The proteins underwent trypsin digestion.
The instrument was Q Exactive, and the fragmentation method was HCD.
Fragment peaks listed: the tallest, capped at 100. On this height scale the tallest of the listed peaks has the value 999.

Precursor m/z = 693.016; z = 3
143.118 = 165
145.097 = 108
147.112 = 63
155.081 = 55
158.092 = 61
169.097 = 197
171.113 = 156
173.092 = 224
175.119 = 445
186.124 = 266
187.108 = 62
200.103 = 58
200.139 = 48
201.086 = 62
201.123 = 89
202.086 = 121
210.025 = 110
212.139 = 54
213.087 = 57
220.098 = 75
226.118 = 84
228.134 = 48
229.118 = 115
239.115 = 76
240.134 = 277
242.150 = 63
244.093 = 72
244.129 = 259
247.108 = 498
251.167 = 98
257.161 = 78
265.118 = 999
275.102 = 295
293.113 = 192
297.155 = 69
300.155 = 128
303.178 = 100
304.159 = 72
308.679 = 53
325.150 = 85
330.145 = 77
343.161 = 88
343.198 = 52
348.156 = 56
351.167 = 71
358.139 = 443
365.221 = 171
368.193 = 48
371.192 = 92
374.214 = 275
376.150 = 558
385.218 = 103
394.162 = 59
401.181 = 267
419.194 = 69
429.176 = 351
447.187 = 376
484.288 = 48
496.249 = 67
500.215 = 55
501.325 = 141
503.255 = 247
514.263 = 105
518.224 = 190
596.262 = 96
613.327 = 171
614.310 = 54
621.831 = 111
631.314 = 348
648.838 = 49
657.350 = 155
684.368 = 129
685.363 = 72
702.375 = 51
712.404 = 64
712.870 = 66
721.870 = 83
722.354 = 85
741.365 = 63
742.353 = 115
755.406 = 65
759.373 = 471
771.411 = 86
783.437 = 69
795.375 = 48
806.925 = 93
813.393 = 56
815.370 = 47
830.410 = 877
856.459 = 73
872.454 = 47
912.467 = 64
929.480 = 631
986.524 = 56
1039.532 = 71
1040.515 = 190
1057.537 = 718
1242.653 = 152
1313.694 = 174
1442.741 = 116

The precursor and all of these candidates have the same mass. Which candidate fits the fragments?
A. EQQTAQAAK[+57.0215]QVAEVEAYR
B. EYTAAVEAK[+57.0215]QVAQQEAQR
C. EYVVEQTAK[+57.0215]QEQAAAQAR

Answer: B, EYTAAVEAK[+57.0215]QVAQQEAQR. Match counts for b and y ions: 1 for A, 19 for B and 3 for C.

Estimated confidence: fairly high
Annotation: 143.118: int AV-CO; 145.097: int TA-CO; 155.081: int TA-H2O; 158.092: y1-NH3; 171.113: int AV; 173.092: int TA; 175.119: y1; 200.103: int AQ; 200.139: int QV-CO; 201.086: int EA; 201.123: int VE-CO; 226.118: int TAA-H2O; 228.134: int QV; 229.118: int VE; 242.150: int AAV; 244.129: int TAA; 257.161: int AK[+57.0215]; 265.118: a2; 275.102: b2-H2O; 293.113: b2; 300.155: int AVE; 303.178: y2; 343.198: int TAAV; 371.192: int AAVE; 374.214: y3; 376.150: b3-H2O; 385.218: int AK[+57.0215]Q; 394.162: b3; 447.187: b4-H2O; 484.288: int AK[+57.0215]QV; 503.255: y4; 514.263: int EAK[+57.0215]Q; 518.224: b5-H2O; 621.831: y10²⁺; 631.314: y5; 648.838: y11-NH3²⁺; 657.350: y11²⁺; 712.870: y12-H2O²⁺; 721.870: y12²⁺; 741.365: y6-H2O; 742.353: y6-NH3; 759.373: y6; 771.411: y13²⁺; 806.925: y14²⁺; 813.393: y7-NH3; 830.410: y7; 929.480: y8; 1039.532: y9-H2O; 1040.515: y9-NH3; 1057.537: y9; 1242.653: y10; 1313.694: y11; 1442.741: y12